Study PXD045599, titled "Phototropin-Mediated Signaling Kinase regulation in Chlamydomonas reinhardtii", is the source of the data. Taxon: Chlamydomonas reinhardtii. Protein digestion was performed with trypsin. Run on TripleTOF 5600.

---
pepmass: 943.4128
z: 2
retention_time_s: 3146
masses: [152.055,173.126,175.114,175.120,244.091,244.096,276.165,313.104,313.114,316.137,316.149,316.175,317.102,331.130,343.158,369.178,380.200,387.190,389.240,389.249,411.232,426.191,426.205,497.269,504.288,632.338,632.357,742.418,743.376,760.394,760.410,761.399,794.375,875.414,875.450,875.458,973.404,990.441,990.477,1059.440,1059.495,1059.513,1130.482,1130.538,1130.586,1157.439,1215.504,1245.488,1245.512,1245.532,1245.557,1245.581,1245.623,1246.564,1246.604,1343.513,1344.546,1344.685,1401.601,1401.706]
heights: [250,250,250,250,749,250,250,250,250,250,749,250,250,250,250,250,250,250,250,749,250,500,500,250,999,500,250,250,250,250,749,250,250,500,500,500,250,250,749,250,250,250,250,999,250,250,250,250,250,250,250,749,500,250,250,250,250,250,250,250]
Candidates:
- SIDAGVDAS[Phospho]DDQQDITR, confident, 99%
Intensity explained: 34%
Bonds covered: 11 of 16
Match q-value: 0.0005
Measured neutral mass: 1884.811 Da
Order taken from the database: S1-D3, G5-V6, D7-A8, Q13-D14
Explained peaks: 244.091 internal DAG, 316.149 b3, 389.249 y3, 426.205 b5-H2O, 632.338 y5, 875.414 y7, 173.126 a2, 175.120 y1, 276.165 y2, 343.158 internal DAGV, 369.178 b4-H2O, 387.190 b4, 743.376 y6-NH3, 760.394 y6, 973.404 y8-NH3, 990.441 y8, 1157.439 y9, 1245.532 y11-H3PO4, 1343.513 y11, 1401.601 y13-H3PO4